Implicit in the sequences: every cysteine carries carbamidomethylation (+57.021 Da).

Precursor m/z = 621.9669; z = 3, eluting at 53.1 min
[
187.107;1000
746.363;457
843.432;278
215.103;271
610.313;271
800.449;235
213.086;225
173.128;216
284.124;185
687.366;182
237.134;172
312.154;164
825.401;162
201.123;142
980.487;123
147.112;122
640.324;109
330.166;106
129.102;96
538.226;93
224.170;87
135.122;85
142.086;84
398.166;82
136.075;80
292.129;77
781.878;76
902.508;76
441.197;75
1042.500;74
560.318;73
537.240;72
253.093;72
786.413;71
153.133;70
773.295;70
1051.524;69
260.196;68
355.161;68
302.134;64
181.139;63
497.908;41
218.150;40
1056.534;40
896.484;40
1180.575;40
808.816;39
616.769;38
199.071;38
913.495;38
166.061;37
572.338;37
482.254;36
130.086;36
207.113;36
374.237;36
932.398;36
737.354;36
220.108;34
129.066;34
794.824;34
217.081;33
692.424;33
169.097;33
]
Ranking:
1. DVSAPDVEAHGPEWNLK	99%
Formula: C82H122N22O28 | Calculated mass: 1862.8799 Da | Mass error: -0.5 ppm | Bond coverage: 13 of 16 | Protein: Neuroblast differentiation-associated protein AHNAK (AHNAK, Q09666) | Position in protein: 611-627 | Organism: Homo sapiens | Residues the ladder does not order: D1-V2, P5-D6, P12-E13
Ion assignments: 129.102 (y1-H2O), 130.086 (y1-NH3), 147.112 (y1), 169.097 (internal AP), 187.107 (a2), 213.086 (internal PD), 215.103 (b2), 260.196 (y2), 284.124 (b3-H2O), 302.134 (b3), 312.154 (internal PDV), 355.161 (b4-H2O), 374.237 (y3), 441.197 (internal PDVE), 560.318 (y4), 640.324 (y11(2+)), 737.354 (y13-H2O(2+)), 746.363 (y13(2+)), 781.878 (y14(2+)), 786.413 (y6), 825.401 (y15(2+)), 843.432 (y7), 980.487 (y8), 1051.524 (y9), 1180.575 (y10)

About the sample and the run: Source organism: Homo sapiens. The sample: strain: HCA2-hTert; material: primary fibroblasts; genotype: ATG7 knockout; treatment: heavy SILAC labeling (13C6 Arg, 13C6 Lys); time: 6 days of labeling; medium: SILAC MEM with 15% dialyzed FBS; setting: confluent quiescent culture. Fragmentation type: HCD.